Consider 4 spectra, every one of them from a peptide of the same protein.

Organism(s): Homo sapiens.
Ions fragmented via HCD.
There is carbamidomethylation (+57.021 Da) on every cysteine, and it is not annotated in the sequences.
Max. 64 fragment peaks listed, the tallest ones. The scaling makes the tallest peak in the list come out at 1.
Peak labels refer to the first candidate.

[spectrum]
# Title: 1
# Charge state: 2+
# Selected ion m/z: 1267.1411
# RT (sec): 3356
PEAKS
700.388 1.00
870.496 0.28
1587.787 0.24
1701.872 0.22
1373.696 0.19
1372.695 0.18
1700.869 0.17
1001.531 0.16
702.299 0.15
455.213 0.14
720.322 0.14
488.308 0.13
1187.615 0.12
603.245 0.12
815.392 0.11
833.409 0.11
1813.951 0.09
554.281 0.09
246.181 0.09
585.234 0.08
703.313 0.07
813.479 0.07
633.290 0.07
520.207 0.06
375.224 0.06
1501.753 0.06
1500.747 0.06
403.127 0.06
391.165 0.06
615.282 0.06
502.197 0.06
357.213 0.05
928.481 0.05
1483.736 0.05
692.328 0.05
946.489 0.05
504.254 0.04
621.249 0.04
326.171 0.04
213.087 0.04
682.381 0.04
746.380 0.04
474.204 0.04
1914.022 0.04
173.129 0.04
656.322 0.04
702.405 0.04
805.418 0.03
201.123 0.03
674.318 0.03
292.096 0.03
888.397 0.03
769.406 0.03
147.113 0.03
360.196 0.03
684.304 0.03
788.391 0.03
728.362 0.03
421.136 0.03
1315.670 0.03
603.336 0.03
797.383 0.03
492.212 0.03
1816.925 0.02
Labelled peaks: 147.113 [y1] | 173.129 [a2] | 201.123 [b2] | 213.087 [int PD] | 246.181 [y2] | 292.096 [int GSM[+15.9949]] | 326.171 [int LPD] | 357.213 [y3-H2O] | 360.196 [int M[+15.9949]VI] | 375.224 [y3] | 391.165 [int GSM[+15.9949]V] | 421.136 [int EGSM[+15.9949]] | 455.213 [int PDLE] | 488.308 [y4] | 554.281 [int PDLEV] | 603.245 [b6-H2O] | 603.336 [y5] | 621.249 [b6] | 656.322 [b7-CH4SO] | 682.381 [y6-H2O] | 692.328 [a7] | 700.388 [y6] | 720.322 [b7] | 769.406 [b8-CH4SO] | 805.418 [a8] | 813.479 [y7] | 815.392 [b8-H2O] | 833.409 [b8] | 870.496 [y8] | 928.481 [b9-H2O] | 946.489 [b9] | 1001.531 [y9] | 1187.615 [y10] | 1315.670 [y11] | 1372.695 [y12] | 1373.696 [y12 iso1] | 1483.736 [y13-NH3] | 1500.747 [y13] | 1501.753 [y13 iso1] | 1587.787 [y14] | 1700.869 [y15] | 1701.872 [y15 iso1] | 1813.951 [y16]
Ranking:
1) SIEGSM[+15.9949]VILSQGQWMGLPDLEVK - 99%

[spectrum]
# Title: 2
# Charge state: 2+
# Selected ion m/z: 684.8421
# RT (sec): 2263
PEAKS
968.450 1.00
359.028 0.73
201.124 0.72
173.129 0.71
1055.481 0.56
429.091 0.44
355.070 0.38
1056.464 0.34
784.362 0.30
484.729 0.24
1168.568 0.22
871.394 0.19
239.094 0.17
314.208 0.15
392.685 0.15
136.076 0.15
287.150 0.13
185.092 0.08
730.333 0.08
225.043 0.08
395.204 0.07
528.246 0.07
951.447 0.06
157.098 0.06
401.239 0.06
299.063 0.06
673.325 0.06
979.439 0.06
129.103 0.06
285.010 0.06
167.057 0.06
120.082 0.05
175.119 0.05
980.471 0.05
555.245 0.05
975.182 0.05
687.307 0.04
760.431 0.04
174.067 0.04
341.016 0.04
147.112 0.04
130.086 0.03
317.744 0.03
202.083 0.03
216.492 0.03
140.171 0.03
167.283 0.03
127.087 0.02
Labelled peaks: 136.076 [imm(Y)] | 157.098 [int SP-CO] | 173.129 [a2] | 175.119 [y1] | 185.092 [int SP] | 201.124 [b2] | 314.208 [b3] | 392.685 [y6++] | 395.204 [y3] | 401.239 [b4] | 484.729 [y8++] | 528.246 [y9++] | 687.307 [y5] | 784.362 [y6] | 871.394 [y7] | 968.450 [y8] | 1055.481 [y9] | 1168.568 [y10]
Ranking:
1) SILSPSPYEGYR - 99%

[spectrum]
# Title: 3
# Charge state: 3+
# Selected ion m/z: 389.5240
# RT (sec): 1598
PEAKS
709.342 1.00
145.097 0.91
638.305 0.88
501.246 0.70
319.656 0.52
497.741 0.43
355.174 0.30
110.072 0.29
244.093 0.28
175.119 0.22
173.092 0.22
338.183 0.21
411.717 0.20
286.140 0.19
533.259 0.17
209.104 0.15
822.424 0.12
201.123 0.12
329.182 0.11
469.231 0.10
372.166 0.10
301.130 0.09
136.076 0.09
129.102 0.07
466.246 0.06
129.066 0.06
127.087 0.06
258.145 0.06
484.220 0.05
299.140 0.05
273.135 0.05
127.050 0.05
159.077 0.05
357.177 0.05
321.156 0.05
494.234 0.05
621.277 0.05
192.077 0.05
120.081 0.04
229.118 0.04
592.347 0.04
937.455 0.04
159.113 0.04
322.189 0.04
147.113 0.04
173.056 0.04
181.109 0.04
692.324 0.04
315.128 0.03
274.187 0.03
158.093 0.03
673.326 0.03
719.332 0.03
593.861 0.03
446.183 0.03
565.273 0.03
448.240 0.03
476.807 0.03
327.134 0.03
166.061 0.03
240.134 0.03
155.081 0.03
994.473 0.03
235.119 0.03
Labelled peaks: 110.072 [imm(H)] | 129.066 [int AG] | 136.076 [imm(Y)] | 145.097 [a2] | 155.081 [b2-H2O] | 158.093 [y1-NH3] | 173.056 [int GD] | 173.092 [b2] | 175.119 [y1] | 181.109 [int AH-CO] | 201.123 [int DI-CO] | 209.104 [int AH] | 229.118 [int DI] | 244.093 [int AGD] | 273.135 [int HY-CO] | 286.140 [int GDI] | 301.130 [int HY] | 319.656 [y4++] | 321.156 [y2-NH3] | 322.189 [int IAH] | 327.134 [b4-H2O] | 338.183 [y2] | 355.174 [y5++] | 357.177 [int AGDI] | 372.166 [int AHY] | 411.717 [y6++] | 469.231 [y7++] | 484.220 [y3-NH3] | 497.741 [y8++] | 501.246 [y3] | 533.259 [y9++] | 621.277 [y4-NH3] | 638.305 [y4] | 709.342 [y5] | 822.424 [y6] | 937.455 [y7] | 994.473 [y8]
Ranking:
1) TAGDIAHYYR - 99%

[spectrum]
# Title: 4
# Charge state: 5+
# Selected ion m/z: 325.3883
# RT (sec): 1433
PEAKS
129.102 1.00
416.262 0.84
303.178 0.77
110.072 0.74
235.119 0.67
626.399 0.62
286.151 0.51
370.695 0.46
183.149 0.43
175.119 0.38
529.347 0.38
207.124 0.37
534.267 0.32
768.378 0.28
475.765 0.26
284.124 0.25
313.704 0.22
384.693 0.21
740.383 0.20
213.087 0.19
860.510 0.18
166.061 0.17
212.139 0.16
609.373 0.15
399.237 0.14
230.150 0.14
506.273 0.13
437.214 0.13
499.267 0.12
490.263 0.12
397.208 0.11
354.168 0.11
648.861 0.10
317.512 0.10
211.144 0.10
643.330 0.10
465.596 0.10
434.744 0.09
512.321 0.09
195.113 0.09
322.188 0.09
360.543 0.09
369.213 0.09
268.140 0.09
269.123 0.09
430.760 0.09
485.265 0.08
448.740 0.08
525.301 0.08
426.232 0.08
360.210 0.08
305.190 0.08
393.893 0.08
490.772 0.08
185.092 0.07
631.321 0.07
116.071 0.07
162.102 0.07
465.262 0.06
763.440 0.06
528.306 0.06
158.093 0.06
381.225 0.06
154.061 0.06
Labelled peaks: 110.072 [imm(H)] | 158.093 [y1-NH3] | 175.119 [y1] | 183.149 [int PL-CO] | 185.092 [int PD-CO] | 207.124 [int HP-CO] | 211.144 [int PL] | 212.139 [b2-H2O] | 213.087 [int PD] | 230.150 [b2] | 235.119 [int HP] | 284.124 [int PDA] | 286.151 [y2-NH3] | 303.178 [y2] | 305.190 [y5-NH3++] | 313.704 [y5++] | 322.188 [int AIH] | 397.208 [int PDAI] | 399.237 [y3-NH3] | 416.262 [y3] | 430.760 [y7++] | 437.214 [int DAIH] | 465.262 [y12+++] | 465.596 [y12+++ iso1] | 485.265 [int IHPH] | 490.263 [b9-H2O++] | 490.772 [y8-NH3++] | 499.267 [b9++] | 512.321 [y4-NH3] | 529.347 [y4] | 534.267 [int PDAIH] | 609.373 [y5-NH3] | 626.399 [y5] | 631.321 [int PDAIHP] | 648.861 [y11++] | 860.510 [y7]
Ranking:
1) TKPDAIHPHPLLQR - 95%

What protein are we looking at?
Oxidative stress-induced growth inhibitor 1 (OSGIN1, Q9UJX0).

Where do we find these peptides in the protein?
TKPDAIHPHPLLQR (42-55), SIEGSMVILSQGQWMGLPDLEVK (133-155), TAGDIAHYYR (171-180), SILSPSPYEGYR (348-359).

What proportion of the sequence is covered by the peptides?
The coverage comes to 59 of 477 residues, or 12%.